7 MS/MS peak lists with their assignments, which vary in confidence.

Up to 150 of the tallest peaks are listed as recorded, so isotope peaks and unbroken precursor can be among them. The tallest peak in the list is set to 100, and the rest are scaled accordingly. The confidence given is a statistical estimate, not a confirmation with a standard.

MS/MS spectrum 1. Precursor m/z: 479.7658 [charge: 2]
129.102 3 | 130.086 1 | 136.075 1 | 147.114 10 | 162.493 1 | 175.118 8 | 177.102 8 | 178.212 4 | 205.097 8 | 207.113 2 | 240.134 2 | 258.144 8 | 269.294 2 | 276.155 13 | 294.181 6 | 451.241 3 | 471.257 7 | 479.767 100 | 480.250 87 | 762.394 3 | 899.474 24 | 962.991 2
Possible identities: unassigned
Observed mass: 957.517 Da

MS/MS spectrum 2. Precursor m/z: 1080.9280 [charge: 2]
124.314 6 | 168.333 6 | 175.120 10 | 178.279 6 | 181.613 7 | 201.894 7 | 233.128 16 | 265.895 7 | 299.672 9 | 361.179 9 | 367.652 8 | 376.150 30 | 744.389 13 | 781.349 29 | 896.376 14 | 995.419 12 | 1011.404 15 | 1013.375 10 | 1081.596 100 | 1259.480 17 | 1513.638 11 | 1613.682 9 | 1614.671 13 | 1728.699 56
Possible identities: unknown
Observed mass: 2159.841 Da

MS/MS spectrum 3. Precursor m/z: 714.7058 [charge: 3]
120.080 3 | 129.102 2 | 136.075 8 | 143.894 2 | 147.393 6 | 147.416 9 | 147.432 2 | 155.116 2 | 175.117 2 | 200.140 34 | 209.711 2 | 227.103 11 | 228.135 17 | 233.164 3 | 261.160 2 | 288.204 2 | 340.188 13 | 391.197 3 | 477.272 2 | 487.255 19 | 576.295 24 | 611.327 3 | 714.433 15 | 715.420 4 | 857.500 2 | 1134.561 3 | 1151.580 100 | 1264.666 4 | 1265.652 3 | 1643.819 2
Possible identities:
1. NIYPELFIPGESVAHGEIR as its M+1 isotope [0.90]
Elemental formula: C98H149N25O29 | Theoretical neutral mass: 2140.0953 Da | Observed mass: 2141.096 Da (M+1 peak)
Peak assignments:
m/z 120.080: imm(F)
m/z 136.075: imm(Y)
m/z 175.117: y1+
m/z 200.140: a2+
m/z 227.103: PE internal
m/z 228.135: b2+
m/z 233.164: LF-CO internal
m/z 261.160: LF internal
m/z 288.204: y2+
m/z 340.188: PEL internal
m/z 391.197: b3+
m/z 487.255: PELF internal
m/z 576.295: y11++
m/z 611.327: y5+
m/z 1134.561: y11-NH3+
m/z 1151.580: y11+
m/z 1264.666: y12+

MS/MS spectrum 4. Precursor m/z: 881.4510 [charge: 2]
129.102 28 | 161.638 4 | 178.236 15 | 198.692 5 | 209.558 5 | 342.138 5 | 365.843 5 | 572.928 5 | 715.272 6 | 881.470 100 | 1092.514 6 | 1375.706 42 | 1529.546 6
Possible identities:
1. KEEDPKVM(ox)SEIAEIK [0.60]
Observed mass: 1760.887 Da
Peak assignments:
m/z 129.102: y1-H2O+
m/z 1375.706: y12+

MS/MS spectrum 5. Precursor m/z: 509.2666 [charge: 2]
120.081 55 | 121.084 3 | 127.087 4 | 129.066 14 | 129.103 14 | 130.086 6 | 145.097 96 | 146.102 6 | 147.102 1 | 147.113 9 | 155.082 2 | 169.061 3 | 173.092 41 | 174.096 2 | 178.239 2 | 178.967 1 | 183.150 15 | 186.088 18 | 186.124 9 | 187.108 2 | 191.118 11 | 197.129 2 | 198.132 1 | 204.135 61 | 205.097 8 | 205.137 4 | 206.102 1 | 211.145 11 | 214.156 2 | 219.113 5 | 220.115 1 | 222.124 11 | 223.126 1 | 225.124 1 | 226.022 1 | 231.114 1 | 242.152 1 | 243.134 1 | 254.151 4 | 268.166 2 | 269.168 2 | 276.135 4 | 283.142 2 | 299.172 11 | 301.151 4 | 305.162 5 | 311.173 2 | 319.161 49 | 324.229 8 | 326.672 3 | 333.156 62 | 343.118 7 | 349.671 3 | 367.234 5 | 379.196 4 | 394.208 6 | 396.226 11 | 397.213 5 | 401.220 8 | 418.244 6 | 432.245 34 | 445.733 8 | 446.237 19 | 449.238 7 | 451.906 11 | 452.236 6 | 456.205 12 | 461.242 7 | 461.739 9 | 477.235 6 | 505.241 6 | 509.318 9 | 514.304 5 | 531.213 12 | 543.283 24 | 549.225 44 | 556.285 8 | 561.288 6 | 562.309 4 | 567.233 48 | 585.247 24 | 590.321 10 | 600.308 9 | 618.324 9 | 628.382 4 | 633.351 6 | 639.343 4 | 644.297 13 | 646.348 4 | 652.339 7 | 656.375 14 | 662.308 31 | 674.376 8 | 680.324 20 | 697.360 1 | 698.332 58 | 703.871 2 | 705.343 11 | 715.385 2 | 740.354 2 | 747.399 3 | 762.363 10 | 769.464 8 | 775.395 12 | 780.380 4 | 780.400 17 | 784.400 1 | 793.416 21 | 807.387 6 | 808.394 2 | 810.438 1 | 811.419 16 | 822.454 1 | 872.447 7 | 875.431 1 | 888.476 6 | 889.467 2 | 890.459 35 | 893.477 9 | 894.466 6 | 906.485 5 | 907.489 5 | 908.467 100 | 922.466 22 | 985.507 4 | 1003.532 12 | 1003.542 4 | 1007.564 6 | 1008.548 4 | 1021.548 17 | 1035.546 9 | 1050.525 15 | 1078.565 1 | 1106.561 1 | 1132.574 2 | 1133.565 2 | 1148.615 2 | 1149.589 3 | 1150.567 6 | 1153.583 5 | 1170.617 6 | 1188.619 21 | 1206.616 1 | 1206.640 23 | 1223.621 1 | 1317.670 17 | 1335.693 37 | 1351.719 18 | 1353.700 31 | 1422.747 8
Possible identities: no peptide assigned
Observed mass: 1016.519 Da

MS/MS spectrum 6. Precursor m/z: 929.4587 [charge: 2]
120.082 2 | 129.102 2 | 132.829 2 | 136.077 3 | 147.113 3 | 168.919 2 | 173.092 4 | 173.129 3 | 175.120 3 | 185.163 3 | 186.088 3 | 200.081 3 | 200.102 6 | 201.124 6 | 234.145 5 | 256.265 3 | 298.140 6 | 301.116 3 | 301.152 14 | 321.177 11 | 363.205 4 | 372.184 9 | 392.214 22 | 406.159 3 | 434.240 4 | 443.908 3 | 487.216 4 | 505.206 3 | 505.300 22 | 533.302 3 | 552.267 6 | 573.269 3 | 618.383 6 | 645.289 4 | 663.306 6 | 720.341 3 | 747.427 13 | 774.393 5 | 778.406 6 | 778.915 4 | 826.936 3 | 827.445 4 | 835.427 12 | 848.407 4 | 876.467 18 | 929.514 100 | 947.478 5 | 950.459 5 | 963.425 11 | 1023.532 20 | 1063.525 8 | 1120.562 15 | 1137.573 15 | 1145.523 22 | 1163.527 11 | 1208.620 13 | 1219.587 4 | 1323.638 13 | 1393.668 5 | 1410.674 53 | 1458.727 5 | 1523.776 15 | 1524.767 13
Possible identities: unassigned
Observed mass: 1856.903 Da

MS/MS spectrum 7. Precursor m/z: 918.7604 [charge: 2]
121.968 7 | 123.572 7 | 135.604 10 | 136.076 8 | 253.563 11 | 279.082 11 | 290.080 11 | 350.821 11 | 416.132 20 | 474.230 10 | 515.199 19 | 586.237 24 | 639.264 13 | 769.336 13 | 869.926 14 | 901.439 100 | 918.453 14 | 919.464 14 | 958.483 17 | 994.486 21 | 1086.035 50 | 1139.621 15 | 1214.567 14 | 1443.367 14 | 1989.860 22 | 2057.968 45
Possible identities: unidentified
Observed mass: 1835.506 Da

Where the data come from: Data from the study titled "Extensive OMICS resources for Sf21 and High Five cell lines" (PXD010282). Species listed for the study: Spodoptera frugiperda and Trichoplusia ni. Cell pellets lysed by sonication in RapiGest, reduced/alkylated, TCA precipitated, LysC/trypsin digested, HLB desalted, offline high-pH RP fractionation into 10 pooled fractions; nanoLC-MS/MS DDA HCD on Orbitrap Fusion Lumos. Protein cleavage by trypsin. Fragments with a clear isotope pattern were recalculated as singly charged ions.